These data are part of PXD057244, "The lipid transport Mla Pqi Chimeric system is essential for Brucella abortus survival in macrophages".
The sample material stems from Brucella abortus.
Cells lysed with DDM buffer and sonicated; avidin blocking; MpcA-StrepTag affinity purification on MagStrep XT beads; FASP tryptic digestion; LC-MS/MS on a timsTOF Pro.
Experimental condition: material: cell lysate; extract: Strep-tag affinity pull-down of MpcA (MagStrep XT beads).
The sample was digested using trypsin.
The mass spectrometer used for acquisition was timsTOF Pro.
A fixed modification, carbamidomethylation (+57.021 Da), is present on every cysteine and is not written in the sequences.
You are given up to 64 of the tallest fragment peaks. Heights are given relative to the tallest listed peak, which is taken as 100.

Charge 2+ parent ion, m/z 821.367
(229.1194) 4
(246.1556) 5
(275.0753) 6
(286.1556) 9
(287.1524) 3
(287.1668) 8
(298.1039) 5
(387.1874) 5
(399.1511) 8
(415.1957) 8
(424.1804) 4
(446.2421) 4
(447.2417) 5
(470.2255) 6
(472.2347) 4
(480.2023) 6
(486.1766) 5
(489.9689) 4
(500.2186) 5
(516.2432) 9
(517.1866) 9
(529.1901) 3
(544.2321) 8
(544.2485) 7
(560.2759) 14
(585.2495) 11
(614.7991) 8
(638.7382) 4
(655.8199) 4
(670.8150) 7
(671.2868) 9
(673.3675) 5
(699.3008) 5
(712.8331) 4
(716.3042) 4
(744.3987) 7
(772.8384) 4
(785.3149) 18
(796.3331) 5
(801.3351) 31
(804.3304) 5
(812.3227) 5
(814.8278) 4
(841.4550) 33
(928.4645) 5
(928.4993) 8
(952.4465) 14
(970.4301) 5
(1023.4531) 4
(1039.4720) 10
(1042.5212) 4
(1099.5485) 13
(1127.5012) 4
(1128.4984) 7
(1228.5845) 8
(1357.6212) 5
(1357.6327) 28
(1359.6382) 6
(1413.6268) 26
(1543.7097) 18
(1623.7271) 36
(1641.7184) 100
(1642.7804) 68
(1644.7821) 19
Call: VEGTESSESDDFALR
Posterior probability: 0.90
PTMs: none
Chemical formula: C67H104N18O30
Explained intensity: 14%
Bond coverage: 4 of 14
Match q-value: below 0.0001
Residues whose order the peaks leave open: V1-E2, G3-T4, E5-S6, E8-R15
Annotation:
(229.1194) 4 b2
(246.1556) 5 n/a
(275.0753) 6 n/a
(286.1556) 9 n/a
(287.1524) 3 n/a
(287.1668) 8 n/a
(298.1039) 5 n/a
(387.1874) 5 b4
(399.1511) 8 n/a
(415.1957) 8 n/a
(424.1804) 4 n/a
(446.2421) 4 n/a
(447.2417) 5 n/a
(470.2255) 6 n/a
(472.2347) 4 n/a
(480.2023) 6 n/a
(486.1766) 5 n/a
(489.9689) 4 n/a
(500.2186) 5 n/a
(516.2432) 9 n/a
(517.1866) 9 n/a
(529.1901) 3 n/a
(544.2321) 8 n/a
(544.2485) 7 n/a
(560.2759) 14 n/a
(585.2495) 11 b6-H2O
(614.7991) 8 n/a
(638.7382) 4 n/a
(655.8199) 4 n/a
(670.8150) 7 n/a
(671.2868) 9 n/a
(673.3675) 5 n/a
(699.3008) 5 n/a
(712.8331) 4 n/a
(716.3042) 4 n/a
(744.3987) 7 n/a
(772.8384) 4 n/a
(785.3149) 18 n/a
(796.3331) 5 n/a
(801.3351) 31 b8-H2O
(804.3304) 5 n/a
(812.3227) 5 n/a
(814.8278) 4 n/a
(841.4550) 33 n/a
(928.4645) 5 n/a
(928.4993) 8 n/a
(952.4465) 14 y8
(970.4301) 5 n/a
(1023.4531) 4 n/a
(1039.4720) 10 y9
(1042.5212) 4 n/a
(1099.5485) 13 n/a
(1127.5012) 4 n/a
(1128.4984) 7 n/a
(1228.5845) 8 n/a
(1357.6212) 5 n/a
(1357.6327) 28 n/a
(1359.6382) 6 n/a
(1413.6268) 26 y13
(1543.7097) 18 n/a
(1623.7271) 36 n/a
(1641.7184) 100 n/a
(1642.7804) 68 n/a
(1644.7821) 19 n/a
Likely co-fragmented peptide: VWEEGNSPALNAEAR, 2+, precursor 821.90. Ions: y2 = 246.1556, b2 = 286.1556, y6 = 673.3675, y7 = 744.3987, y8 = 841.4550, b9 = 970.4301, y11 = 1099.5485, y13 = 1357.6327